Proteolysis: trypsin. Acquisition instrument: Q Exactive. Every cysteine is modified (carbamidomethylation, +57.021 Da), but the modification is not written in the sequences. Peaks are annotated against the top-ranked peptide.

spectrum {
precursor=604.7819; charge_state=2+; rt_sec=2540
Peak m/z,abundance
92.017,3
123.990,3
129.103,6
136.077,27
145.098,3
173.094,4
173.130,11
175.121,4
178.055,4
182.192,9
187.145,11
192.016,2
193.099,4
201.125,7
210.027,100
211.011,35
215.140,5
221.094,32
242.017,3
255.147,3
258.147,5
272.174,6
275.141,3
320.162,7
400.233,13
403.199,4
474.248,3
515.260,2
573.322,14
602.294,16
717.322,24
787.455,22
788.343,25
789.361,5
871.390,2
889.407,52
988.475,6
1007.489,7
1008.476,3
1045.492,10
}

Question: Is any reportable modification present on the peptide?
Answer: No, none.

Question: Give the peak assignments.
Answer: y8 889.407 | b2 221.094 | Imm-Y 136.077 | y6 717.322 | y5 602.294 | y3 400.233 | int(VT-CO) 173.130 | y10 1045.492 | int(VT) 201.125 | b3 320.162 | y2 272.174 | y9 988.475 | int(GVT) 258.147 | int(TA) 173.094 | a2 193.099 | y1 175.121 | b4-H2O 403.199 | int(TA-CO) 145.098 | y2-NH3 255.147 | y4 515.260 | y8-H2O 871.390

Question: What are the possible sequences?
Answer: YGVTADSDQPR
Estimated confidence: 99%
Next best: none

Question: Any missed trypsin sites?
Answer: It has none.

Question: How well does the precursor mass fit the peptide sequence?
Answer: Error +1.9 ppm vs. calculated m/z 604.7807.